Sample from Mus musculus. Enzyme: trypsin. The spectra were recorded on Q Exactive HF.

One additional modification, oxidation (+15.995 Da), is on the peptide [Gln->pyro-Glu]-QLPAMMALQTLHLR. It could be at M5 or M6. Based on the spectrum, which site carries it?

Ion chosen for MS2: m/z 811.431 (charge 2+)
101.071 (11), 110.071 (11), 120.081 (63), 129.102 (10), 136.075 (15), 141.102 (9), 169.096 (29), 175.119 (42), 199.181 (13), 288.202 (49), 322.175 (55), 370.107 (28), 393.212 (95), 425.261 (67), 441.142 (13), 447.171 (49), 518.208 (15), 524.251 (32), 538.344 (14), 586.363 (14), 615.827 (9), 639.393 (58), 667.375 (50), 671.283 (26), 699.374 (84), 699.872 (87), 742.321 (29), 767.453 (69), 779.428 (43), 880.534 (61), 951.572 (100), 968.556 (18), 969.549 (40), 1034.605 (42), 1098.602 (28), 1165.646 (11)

M6 fits b5 at 524.251 and y9 at 1098.602; the alternative, M5, fails to. site: M6 | peptide: [Gln->pyro-Glu]-QLPAMM[Oxidation]ALQTLHLR.

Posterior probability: 0.99
Marked peaks:
y8	951.572
b4	393.212
y12++ iso1	699.872
y12++	699.374
y6	767.453
y3	425.261
y7	880.534
y5	639.393
b3	322.175
y12-CH4SO++	667.375
y2	288.202
int PAMM[Oxidation]	447.171
prec-CH4SO++	779.428
y1	175.119
y9-CH4SO	1034.605
b5	524.251
b7	742.321
int PA	169.096
y9	1098.602
b6	671.283
int PAMM[Oxidation]A	518.208
y4	538.344
imm. Q	101.071
y10-CH4SO	1165.646
imm. H	110.071
int PA-CO	141.102